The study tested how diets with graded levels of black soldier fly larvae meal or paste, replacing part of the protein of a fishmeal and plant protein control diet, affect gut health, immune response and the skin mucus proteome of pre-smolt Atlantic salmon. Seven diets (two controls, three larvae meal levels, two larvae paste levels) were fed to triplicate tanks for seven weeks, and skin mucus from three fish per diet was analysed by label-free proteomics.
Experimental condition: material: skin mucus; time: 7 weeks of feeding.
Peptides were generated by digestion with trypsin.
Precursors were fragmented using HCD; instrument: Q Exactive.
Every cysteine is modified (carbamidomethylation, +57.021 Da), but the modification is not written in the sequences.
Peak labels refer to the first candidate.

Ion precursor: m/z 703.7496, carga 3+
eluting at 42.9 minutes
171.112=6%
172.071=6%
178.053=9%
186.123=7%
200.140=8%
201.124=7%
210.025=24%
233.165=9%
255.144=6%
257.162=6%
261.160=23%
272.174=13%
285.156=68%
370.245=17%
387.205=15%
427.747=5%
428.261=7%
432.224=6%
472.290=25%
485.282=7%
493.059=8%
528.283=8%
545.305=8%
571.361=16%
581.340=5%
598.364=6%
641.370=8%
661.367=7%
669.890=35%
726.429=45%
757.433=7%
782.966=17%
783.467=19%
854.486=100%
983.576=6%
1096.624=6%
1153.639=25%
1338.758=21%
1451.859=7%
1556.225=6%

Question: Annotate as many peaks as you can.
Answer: 171.112 is b2; 172.071 is GN internal; 186.123 is GK internal; 201.124 is SL internal; 233.165 is IF-CO internal; 255.144 is y2-NH3; 257.162 is a3; 261.160 is IF internal; 272.174 is y2; 285.156 is b3; 427.747 is y7 2+; 428.261 is KGNK internal; 432.224 is GNIF internal; 472.290 is y4; 528.283 is b5-NH3; 545.305 is b5; 571.361 is y5; 641.370 is y11 2+; 661.367 is y12-NH3 2+; 669.890 is y12 2+; 726.429 is y13 2+; 757.433 is y6; 782.966 is y14 2+; 783.467 is y14 2+ isotope; 854.486 is y7; 1096.624 is y9; 1153.639 is y10; 1338.758 is y12; 1451.859 is y13

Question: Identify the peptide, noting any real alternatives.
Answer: LGNIFIIGKGNKPWVSLPR (secure)

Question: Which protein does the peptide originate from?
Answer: 40S ribosomal protein S4 (rs4, M4V3H0), residues 222 to 240 (not unique: other genes encoding it, 2).

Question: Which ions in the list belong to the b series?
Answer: b2, b3 and b5.

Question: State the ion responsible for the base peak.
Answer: The signal at m/z 854.486 is annotated y7: the last 7 residues (PWVSLPR), charge 1+.

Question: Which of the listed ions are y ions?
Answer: y2, y4, y5, y6, y7, y9, y10, y11, y12, y13 and y14.